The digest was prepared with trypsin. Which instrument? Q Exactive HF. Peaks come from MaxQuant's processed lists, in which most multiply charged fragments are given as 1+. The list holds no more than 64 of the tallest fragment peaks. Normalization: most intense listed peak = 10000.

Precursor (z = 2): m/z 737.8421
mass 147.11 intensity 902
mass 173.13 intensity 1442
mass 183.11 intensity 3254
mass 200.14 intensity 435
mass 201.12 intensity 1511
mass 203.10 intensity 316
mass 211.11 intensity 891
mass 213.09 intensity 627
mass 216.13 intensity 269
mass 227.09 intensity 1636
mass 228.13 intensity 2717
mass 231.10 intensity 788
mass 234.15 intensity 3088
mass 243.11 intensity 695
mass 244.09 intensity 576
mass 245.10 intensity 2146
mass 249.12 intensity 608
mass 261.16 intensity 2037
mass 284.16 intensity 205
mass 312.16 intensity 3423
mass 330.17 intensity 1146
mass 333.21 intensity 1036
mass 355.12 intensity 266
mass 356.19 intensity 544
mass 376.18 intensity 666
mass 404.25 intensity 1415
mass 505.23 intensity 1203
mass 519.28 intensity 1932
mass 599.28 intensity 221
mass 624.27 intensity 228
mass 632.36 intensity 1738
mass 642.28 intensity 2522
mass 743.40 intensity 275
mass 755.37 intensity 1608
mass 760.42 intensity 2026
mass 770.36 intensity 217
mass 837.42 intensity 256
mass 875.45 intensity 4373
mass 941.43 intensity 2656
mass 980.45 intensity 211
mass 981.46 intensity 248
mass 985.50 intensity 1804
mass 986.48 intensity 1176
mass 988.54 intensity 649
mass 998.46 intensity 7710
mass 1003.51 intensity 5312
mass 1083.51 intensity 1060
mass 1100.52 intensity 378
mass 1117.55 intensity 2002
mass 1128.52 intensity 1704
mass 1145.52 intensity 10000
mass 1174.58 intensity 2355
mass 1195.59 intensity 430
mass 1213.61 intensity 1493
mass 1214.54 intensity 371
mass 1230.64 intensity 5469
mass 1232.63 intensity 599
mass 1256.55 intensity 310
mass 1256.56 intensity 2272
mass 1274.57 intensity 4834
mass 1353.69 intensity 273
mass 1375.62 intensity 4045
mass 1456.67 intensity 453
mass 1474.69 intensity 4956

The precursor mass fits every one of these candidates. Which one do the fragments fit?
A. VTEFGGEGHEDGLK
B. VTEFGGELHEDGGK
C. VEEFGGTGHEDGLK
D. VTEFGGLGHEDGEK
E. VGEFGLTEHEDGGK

(B)

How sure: secure
Fragment assignments:
m/z 147.11: y1
m/z 261.16: y3
m/z 376.18: y4
m/z 505.23: y5
m/z 642.28: y6
m/z 755.37: y7
m/z 941.43: y9
m/z 998.46: y10
m/z 1145.52: y11
m/z 1274.57: y12
m/z 1375.62: y13
m/z 201.12: b2
m/z 330.17: b3
m/z 1214.54: b11
m/z 624.27: y6-H2O
m/z 980.45: y10-H2O
m/z 1256.56: y12-H2O
m/z 183.11: b2-H2O
m/z 312.16: b3-H2O
m/z 173.13: a2
m/z 1474.69: precursor
m/z 203.10: internal TE-CO
m/z 213.09: internal TE-H2O
m/z 231.10: internal TE
m/z 244.09: internal GGE